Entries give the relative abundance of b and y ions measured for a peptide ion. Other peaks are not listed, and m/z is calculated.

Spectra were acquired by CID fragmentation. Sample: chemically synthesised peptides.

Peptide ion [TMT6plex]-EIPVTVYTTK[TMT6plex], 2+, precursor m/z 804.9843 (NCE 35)
1137.6716 : 100 = y8
359.2128 : 38 = b1
472.2969 : 36 = b2
741.4344 : 25 = y4
941.5505 : 15 = y6
1250.7557 : 12 = y9
578.3711 : 10 = y3
840.5028 : 10 = y5
769.4657 : 9 = b5
668.4180 : 8 = b4
868.5341 : 8 = b6
477.3234 : 6 = y2
376.2757 : 5 = y1
1031.5974 : 5 = b7
471.2789 : 4 = y6++
569.3496 : 4 = b3
1040.6189 : 4 = y7
1132.6451 : 3 = b8
625.8815 : 2 = y9++
1233.6929 : 1 = b9

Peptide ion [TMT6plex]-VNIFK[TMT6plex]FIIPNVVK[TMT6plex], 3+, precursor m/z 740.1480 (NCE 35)
717.4679 : 100 = b8++
785.5082 : 44 = y5
660.9258 : 36 = b7++
604.3838 : 33 = b6++
376.2757 : 30 = y1
703.4340 : 17 = b4
688.4555 : 14 = y4
475.3441 : 10 = y2
898.5923 : 9 = y6
574.4125 : 7 = y3
872.5499 : 7 = b11++
556.3656 : 6 = b3
922.0841 : 6 = b12++
530.8496 : 5 = b5++
823.0157 : 5 = b10++
832.0392 : 5 = y10++
579.8760 : 4 = y8++
945.6027 : 4 = y12++
758.5050 : 3 = y9++
765.9943 : 3 = b9++
1011.6764 : 3 = y7
1433.9285 : 3 = b8
287.7099 : 2 = y3++
393.2578 : 2 = y5++
888.5812 : 2 = y11++
329.2386 : 1 = b1
443.2816 : 1 = b2
1320.8444 : 1 = b7

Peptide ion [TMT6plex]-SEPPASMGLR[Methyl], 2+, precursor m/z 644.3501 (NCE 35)
842.4553 : 100 = y8
446.2448 : 84 = b2
1099.5656 : 16 = b9
317.2022 : 12 = b1
986.4814 : 11 = b8
971.4979 : 8 = y9
711.3875 : 6 = b5
798.4195 : 6 = b6
745.4025 : 5 = y7
289.1600 : 4 = y5++
929.4600 : 4 = b7
189.1346 : 3 = y1
421.7313 : 3 = y8++
543.2976 : 3 = b3
577.3126 : 3 = y5
490.2806 : 2 = y4
648.3497 : 2 = y6
302.2187 : 1 = y2
359.2401 : 1 = y3
373.2049 : 1 = y7++
486.2526 : 1 = y9++

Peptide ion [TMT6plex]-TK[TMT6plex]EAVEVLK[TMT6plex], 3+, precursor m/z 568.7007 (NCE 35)
494.3156 : 100 = b5++
444.7814 : 98 = b4++
558.8369 : 93 = b6++
409.2628 : 84 = b3++
608.3711 : 78 = b7++
489.3598 : 73 = y2
376.2757 : 58 = y1
717.4708 : 58 = y4
588.4282 : 53 = y3
664.9131 : 42 = b8++
816.5392 : 22 = y5
887.5764 : 20 = y6
687.4421 : 13 = y8++
331.2179 : 11 = b1
359.2390 : 11 = y4++
888.5555 : 11 = b4
817.5184 : 9 = b3
444.2918 : 7 = y6++
688.4758 : 7 = b2
1116.6665 : 7 = b6
344.7415 : 4 = b2++
508.8131 : 4 = y7++
987.6239 : 4 = b5
1215.7349 : 4 = b7

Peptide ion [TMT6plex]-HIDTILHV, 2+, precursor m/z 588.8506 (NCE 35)
530.3110 : 100 = b7++
922.5559 : 52 = b6
255.1452 : 14 = y2
809.4719 : 13 = b5
595.3401 : 12 = b3
582.3610 : 6 = y5
810.4720 : 6 = y7
368.2292 : 5 = y3
405.7396 : 5 = y7++
461.7816 : 5 = b6++
480.3132 : 3 = b2
696.3878 : 3 = b4
367.2291 : 2 = b1
481.3133 : 2 = y4
697.3879 : 2 = y6
348.6975 : 1 = b4++

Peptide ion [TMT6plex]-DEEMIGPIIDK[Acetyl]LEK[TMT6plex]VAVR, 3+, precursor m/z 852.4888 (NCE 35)
607.3951 : 100 = y8++
734.3228 : 52 = b4
1191.1737 : 33 = b17++
904.4283 : 29 = b6
1106.1346 : 29 = y17++
603.2823 : 23 = b3
977.0920 : 22 = y15++
826.5190 : 21 = y12++
1056.5868 : 20 = b14++
1141.6395 : 18 = b16++
1342.6761 : 18 = b10
911.5718 : 16 = y14++
1041.6134 : 15 = y16++
401.2790 : 14 = y5++
345.1971 : 13 = b1
801.5508 : 13 = y5
1043.6775 : 13 = y7
930.5934 : 12 = y6
474.2397 : 11 = b2
721.4506 : 10 = y10++
1114.5652 : 10 = b8
664.9086 : 9 = y9++
1328.8099 : 9 = y9
1213.7830 : 8 = y8
444.2929 : 5 = y4
1227.6493 : 5 = b9
855.0298 : 4 = y13++
1441.8939 : 4 = y10
465.8003 : 3 = y6++
522.3423 : 3 = y7++
756.8945 : 3 = b11++
1554.9780 : 3 = y11
1709.0522 : 3 = y13
777.9927 : 2 = y11++
813.4365 : 2 = b12++
1001.4811 : 2 = b7
1652.0308 : 2 = y12
1754.9083 : 2 = b13
274.1874 : 1 = y2
1512.7817 : 1 = b11

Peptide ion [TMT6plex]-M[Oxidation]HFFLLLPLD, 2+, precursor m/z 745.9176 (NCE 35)
1147.6536 : 100 = b7
517.7884 : 50 = b6++
344.1816 : 49 = y3
574.3304 : 33 = b7++
461.2463 : 18 = b5++
1034.5695 : 17 = b6
622.8568 : 14 = b8++
679.3988 : 12 = b9++
457.2657 : 11 = y4
921.4854 : 6 = b5
808.4014 : 3 = b4
247.1288 : 2 = y2
661.3329 : 2 = b3
514.2645 : 1 = b2
683.4338 : 1 = y6

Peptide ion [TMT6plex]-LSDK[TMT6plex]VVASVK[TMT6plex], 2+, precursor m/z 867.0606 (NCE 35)
594.9077 : 100 = y7++
545.3132 : 44 = b3
1188.8080 : 36 = y7
376.2757 : 32 = y1
562.3762 : 27 = y3
633.4133 : 24 = y4
1100.7080 : 22 = b6
695.9371 : 21 = y9++
732.4817 : 21 = y5
831.5501 : 21 = y6
1001.6395 : 18 = b5
1171.7451 : 16 = b7
902.5712 : 14 = b4
475.3441 : 13 = y2
1390.8669 : 12 = y9
1258.7771 : 10 = b8
1357.8456 : 10 = b9
343.2543 : 8 = b1
629.8922 : 7 = b8++
652.4211 : 7 = y8++
679.4264 : 7 = b9++
550.8576 : 6 = b6++
586.3762 : 5 = b7++
1303.8350 : 4 = y8
430.2863 : 3 = b2
501.3234 : 3 = b5++
416.2787 : 1 = y6++

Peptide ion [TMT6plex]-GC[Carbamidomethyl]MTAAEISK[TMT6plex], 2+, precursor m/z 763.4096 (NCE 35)
950.4273 : 100 = b7
576.3918 : 78 = y3
463.3078 : 71 = y2
1063.5114 : 52 = b8
948.5563 : 47 = y7
776.4716 : 46 = y5
847.5087 : 45 = y6
679.3105 : 44 = b4
705.4344 : 42 = y4
821.3847 : 42 = b6
750.3476 : 39 = b5
376.2757 : 31 = y1
578.2628 : 31 = b3
447.2223 : 28 = b2
1150.5435 : 24 = b9
1079.5968 : 22 = y8
1239.6274 : 12 = y9
287.1917 : 9 = b1

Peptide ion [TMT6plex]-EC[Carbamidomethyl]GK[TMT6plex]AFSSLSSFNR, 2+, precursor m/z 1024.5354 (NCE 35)
763.4079 : 100 = b10++
845.4326 : 90 = y13++
937.4796 : 68 = b13++
1873.9519 : 42 = b13
933.5228 : 31 = b4
897.4424 : 29 = y8
1115.5480 : 27 = y10
1004.5599 : 22 = b5
1044.5109 : 20 = y9
1689.8580 : 20 = y13
1151.6283 : 17 = b6
610.2944 : 15 = y5
1438.7765 : 15 = b9
810.4105 : 14 = y7
1529.8274 : 14 = y12
1238.6604 : 12 = b7
736.9066 : 10 = y11++
806.9239 : 10 = b11++
880.4581 : 10 = b12++
1325.6924 : 10 = b8
1525.8085 : 10 = b10
523.2623 : 8 = y4
576.2649 : 8 = b3
723.3784 : 8 = y6
765.4173 : 8 = y12++
359.2128 : 7 = b1
619.8338 : 7 = b7++
663.3499 : 7 = b8++
1472.8059 : 7 = y11
1612.8405 : 7 = b11
1759.9089 : 7 = b12
436.2303 : 5 = y3
519.2435 : 5 = b2
719.8918 : 3 = b9++

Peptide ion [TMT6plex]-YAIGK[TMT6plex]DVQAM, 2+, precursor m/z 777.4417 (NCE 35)
553.8342 : 100 = b6++
667.3976 : 60 = b8++
702.9162 : 42 = b9++
977.5287 : 19 = y7
1161.6499 : 15 = y9
464.2707 : 13 = b2
603.3683 : 13 = b7++
577.3547 : 12 = b3
393.2336 : 10 = b1
1090.6128 : 10 = y8
496.3207 : 6 = b5++
1106.6610 : 4 = b6
1205.7294 : 4 = b7
920.5073 : 3 = y6
545.8101 : 2 = y8++
563.2494 : 2 = y5
581.3286 : 2 = y9++
634.3762 : 2 = b4
991.6341 : 2 = b5

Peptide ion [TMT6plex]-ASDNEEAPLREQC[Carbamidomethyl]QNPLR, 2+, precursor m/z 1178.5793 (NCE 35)
927.4498 : 100 = y15++
875.3944 : 18 = b6
741.3857 : 13 = y12++
1481.7642 : 13 = y12
915.4465 : 12 = y7
1091.5234 : 10 = b17++
503.2663 : 8 = b3
746.3518 : 7 = b5
946.4315 : 7 = b7
1441.7120 : 7 = b11
986.4550 : 5 = b15++
1044.4891 : 5 = y8
1610.8068 : 5 = y13
1971.9028 : 5 = b15
385.2558 : 4 = y3
870.4283 : 4 = y14++
1028.4792 : 4 = y17++
1410.7271 : 4 = y11
705.8672 : 3 = y11++
805.9070 : 3 = y13++
1312.6694 : 3 = b10
499.2987 : 2 = y4
617.3092 : 2 = b4
929.4336 : 2 = b14++
984.9633 : 2 = y16++
1156.5684 : 2 = b9
787.3879 : 1 = y6
1729.8013 : 1 = b13
1853.8922 : 1 = y15
1857.8599 : 1 = b14

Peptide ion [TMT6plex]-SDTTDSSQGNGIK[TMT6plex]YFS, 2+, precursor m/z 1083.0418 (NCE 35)
749.3515 : 100 = b5
956.9863 : 75 = b14++
1416.7321 : 68 = y11
1030.5205 : 67 = b15++
1051.4741 : 63 = b8
875.4546 : 62 = b13++
943.5450 : 40 = y6
773.4395 : 30 = y4
432.2292 : 22 = b2
1114.6094 : 22 = y8
886.5236 : 19 = y5
836.3835 : 18 = b6
1392.6440 : 16 = b12
1733.8544 : 11 = y14
867.4308 : 9 = y14++
1329.7001 : 9 = y10
923.4155 : 8 = b7
1279.5599 : 8 = b11
1531.7590 : 8 = y12
634.3245 : 6 = b4
924.9443 : 5 = y15++
1057.5880 : 5 = y7
1222.5385 : 5 = b10
1242.6680 : 5 = y9
533.2769 : 4 = b3
816.9070 : 4 = y13++
1632.8066 : 4 = y13
766.3831 : 3 = y12++
665.3536 : 2 = y10++
708.8697 : 2 = y11++
416.1816 : 1 = y3
1848.8813 : 1 = y15

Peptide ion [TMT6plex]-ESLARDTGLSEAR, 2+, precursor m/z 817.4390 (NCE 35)
733.3839 : 100 = y7
901.4941 : 89 = b6
638.3362 : 88 = y12++
1388.7219 : 61 = b11
786.4671 : 58 = b5
246.1561 : 20 = y2
848.4108 : 19 = y8
730.3831 : 18 = b12++
1459.7590 : 17 = b12
694.8646 : 15 = b11++
630.3660 : 7 = b4
632.3362 : 7 = y6
1275.6652 : 7 = y12
359.2128 : 6 = b1
594.8202 : 6 = y11++
1259.6793 : 6 = b10
446.2448 : 5 = b2
559.3289 : 5 = b3
462.2307 : 3 = y4
530.2852 : 3 = b8++
1172.6472 : 3 = b9
575.3148 : 2 = y5
1059.5632 : 2 = b8
375.1987 : 1 = y3
1002.5417 : 1 = b7